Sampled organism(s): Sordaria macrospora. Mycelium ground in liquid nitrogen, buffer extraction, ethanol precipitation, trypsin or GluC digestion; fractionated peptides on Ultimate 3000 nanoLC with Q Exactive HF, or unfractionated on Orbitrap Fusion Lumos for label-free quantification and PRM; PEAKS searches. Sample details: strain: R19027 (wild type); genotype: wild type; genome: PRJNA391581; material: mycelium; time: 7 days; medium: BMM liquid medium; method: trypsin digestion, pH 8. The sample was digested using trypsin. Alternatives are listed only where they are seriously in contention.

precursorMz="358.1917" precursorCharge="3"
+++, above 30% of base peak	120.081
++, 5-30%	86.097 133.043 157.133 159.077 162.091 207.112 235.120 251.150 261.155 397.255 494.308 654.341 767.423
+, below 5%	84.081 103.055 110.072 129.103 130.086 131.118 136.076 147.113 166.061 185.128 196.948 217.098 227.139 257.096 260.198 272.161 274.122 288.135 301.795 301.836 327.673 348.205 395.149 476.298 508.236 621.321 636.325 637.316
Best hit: FSALC[Carbamidomethyl]PHLK 99%
Mods: carbamidomethylation on C5
Formula: C49H77N13O12S
Monoisotopic mass: 1071.5535 Da
Matched intensity: 87%
Bonds covered: 6 of 8
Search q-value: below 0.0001
Source protein: Rieske domain-containing protein (SMACR_07575, A0A8S8ZZE5)
Location: 581-589
Taxon: Sordaria macrospora
Stretches of unproven order: F1-A3
Interpreted peaks: 120.081 F immonium | 494.308 y4 | 86.097 L/I immonium | 654.341 y5 | 157.133 int. AL-CO | 397.255 y3 | 235.120 int. PH | 767.423 y6 | 133.043 C(cam) immonium | 207.112 a2 | 159.077 int. SA | 251.150 int. HL | 274.122 int. LC[Carbamidomethyl] | 185.128 int. AL | 260.198 y2 | 348.205 int. PHL | 508.236 int. LC[Carbamidomethyl]PH | 147.113 y1 | 129.103 y1-H2O | 637.316 y5-NH3 | 217.098 b2-H2O | 130.086 y1-NH3 | 395.149 int. C[Carbamidomethyl]PH | 272.161 int. SAL | 476.298 y4-H2O | 110.072 H immonium | 84.081 K-NH3 immonium | 288.135 b3-H2O | 327.673 y5(2+)